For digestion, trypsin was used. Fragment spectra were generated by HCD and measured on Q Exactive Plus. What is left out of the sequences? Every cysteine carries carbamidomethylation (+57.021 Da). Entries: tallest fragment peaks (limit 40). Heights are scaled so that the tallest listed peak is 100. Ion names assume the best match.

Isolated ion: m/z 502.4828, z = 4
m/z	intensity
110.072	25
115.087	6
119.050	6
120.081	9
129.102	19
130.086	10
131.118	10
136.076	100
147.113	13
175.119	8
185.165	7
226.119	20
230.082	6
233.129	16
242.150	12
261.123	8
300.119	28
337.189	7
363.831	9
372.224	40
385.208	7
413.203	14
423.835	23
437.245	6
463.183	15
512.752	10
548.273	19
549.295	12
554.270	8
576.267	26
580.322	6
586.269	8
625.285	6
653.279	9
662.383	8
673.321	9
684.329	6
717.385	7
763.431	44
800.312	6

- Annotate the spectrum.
  147.113: y1+ +K | 372.224: y3+ +PQ | 580.322: y5+ +AH | 717.385: y6+ +H | 512.752: y9++ +GSY | 586.269: y10++ +M(ox) | 261.123: b2+ +YP | 463.183: b4+ +SD | 576.267: b5+ +L | 673.321: b6+ +P | 129.102: y1-H2O+ | 130.086: y1-NH3+ | 554.270: y10-CH4SO++ | 233.129: a2+ | 548.273: a5+ | 226.119: PQ internal | 300.119: PSD internal | 413.203: PSDL internal | 110.072: imm. H | 136.076: imm. Y

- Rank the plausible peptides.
  YPSDLPYM(ox)GSYHAHPQK
Probability: 0.99
Competing matches: none in contention

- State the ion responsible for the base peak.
  m/z 136.076: imm. Y, the immonium ion of tyrosine.

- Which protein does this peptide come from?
  Transcriptional regulator ERG (ERG, P11308), residues 411 to 427.